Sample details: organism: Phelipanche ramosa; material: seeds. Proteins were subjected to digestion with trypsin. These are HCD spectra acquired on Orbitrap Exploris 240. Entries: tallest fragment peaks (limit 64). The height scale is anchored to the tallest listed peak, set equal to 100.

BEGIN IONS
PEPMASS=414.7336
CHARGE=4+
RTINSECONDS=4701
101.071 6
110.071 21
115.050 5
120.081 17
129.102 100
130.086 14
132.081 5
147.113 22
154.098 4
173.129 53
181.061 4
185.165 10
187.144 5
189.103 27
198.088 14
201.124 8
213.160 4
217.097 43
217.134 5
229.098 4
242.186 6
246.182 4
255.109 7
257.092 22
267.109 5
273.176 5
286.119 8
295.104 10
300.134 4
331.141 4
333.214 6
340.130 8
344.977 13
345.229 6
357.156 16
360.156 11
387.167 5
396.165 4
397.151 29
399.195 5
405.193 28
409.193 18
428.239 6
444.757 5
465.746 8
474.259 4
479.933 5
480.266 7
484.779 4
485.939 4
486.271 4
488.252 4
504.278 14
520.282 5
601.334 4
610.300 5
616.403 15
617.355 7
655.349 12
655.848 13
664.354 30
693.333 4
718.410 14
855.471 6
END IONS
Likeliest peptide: SLKPFDLHTIGNSVK (99%)
Modified residues: none
Elemental formula: C75H122N20O22
Mass error: +0.6 ppm
Explained intensity: 49%
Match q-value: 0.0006
Residues whose order the peaks leave open: S1-L2, P4-D6, G11-N12
Explained peaks: 129.102 is y1-H2O | 173.129 is a2 | 664.354 is y12²⁺ | 147.113 is y1 | 110.071 is imm. H | 120.081 is imm. F | 718.410 is y7 | 504.278 is y5 | 130.086 is y1-NH3 | 655.848 is y12-H2O²⁺ 13C | 655.349 is y12-H2O²⁺ | 360.156 is PFD internal | 201.124 is b2 | 333.214 is y3 | 428.239 is y8²⁺ | 855.471 is y8 | 520.282 is b9²⁺ | 610.300 is PFDLH internal | 484.779 is y9²⁺ | 488.252 is KPFD internal | 486.271 is y5-H2O | 246.182 is y2 | 485.939 is y13³⁺